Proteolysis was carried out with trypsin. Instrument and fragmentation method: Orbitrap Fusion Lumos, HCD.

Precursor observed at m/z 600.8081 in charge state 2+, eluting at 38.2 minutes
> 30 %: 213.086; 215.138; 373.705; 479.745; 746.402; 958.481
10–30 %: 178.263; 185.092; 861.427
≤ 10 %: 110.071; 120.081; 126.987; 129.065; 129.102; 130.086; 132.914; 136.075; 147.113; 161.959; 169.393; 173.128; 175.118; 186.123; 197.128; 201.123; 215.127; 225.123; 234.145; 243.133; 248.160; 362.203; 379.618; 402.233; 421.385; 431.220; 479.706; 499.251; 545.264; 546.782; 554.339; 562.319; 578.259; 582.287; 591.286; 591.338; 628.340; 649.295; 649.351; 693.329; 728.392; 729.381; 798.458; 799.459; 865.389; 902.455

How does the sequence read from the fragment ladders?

Converting the precursor at m/z 600.8081 (2+) to neutral mass gives 1199.602 Da.

y ions: C-terminus first, starting mass water plus a proton (19.018):
y1 147.113: +128.095 = K
y2 248.160: +101.047 = T
y3 362.203: +114.043 = N
y5 562.319: +200.116 = possibly L/I + S, or T + V
y6 649.351: +87.032 = S
y7 746.402: +97.051 = P
y8 861.427: +115.025 = D
y9 958.481: +97.054 = P
Intact peptide (MH+) less the final y ion: 242.13 = possibly E + L/I, or K + N

Together the steps give [gap 242.13]PDPS[gap 200.116]NTK, with each open stretch written as its mass.

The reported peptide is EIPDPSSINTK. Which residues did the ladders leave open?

- EI: calculated 242.127, observed 242.13
- SI: calculated 200.116, observed 200.116
Its calculated mass is 1199.603 Da, and the precursor gives 1199.602.

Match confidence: 99%
Assigned peaks:
129.102 → y1-H2O
130.086 → y1-NH3
147.113 → y1
173.128 → internal-SI-CO
185.092 → internal-PS
201.123 → internal-SI
213.086 → internal-PD
215.138 → a2
225.123 → b2-H2O
243.133 → b2
248.160 → y2
362.203 → y3
373.705 → y7^2
431.220 → y8^2
479.745 → y9^2
499.251 → internal-PSSIN
562.319 → y5
649.351 → y6
728.392 → y7-H2O
729.381 → y7-NH3
746.402 → y7
861.427 → y8
958.481 → y9